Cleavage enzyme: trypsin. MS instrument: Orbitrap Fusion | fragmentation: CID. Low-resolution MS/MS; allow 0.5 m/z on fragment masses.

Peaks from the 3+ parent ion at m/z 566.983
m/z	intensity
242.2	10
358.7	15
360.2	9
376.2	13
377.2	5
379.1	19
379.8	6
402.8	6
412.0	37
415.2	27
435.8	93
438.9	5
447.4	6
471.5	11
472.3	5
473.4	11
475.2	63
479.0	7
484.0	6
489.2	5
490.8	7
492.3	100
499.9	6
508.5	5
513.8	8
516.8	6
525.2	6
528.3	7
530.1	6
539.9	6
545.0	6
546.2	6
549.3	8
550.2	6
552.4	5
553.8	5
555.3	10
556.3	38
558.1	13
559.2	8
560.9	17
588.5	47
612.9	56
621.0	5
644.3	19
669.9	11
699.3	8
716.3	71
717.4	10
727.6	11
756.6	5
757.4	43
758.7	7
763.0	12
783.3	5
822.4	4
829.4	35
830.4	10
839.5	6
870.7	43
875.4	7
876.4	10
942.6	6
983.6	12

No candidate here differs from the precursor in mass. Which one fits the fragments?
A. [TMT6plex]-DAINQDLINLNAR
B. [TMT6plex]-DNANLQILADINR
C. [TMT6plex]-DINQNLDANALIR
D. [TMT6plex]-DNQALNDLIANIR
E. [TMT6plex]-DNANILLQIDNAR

E = [TMT6plex]-DNANILLQIDNAR.

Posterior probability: 99%
Peak annotations:
  358.7 y6++
  360.2 y3
  415.2 y7++
  435.8 b6++
  475.2 y4
  492.3 b7++
  528.3 y9++
  556.3 b8++
  560.9 p-H2O+++
  588.5 y5
  612.9 b9++
  621.0 y11++
  644.3 b4
  716.3 y6
  717.4 y6 13C
  727.6 b11++
  757.4 b5
  763.0 b12++
  829.4 y7
  830.4 y7 13C
  942.6 y8
  983.6 b7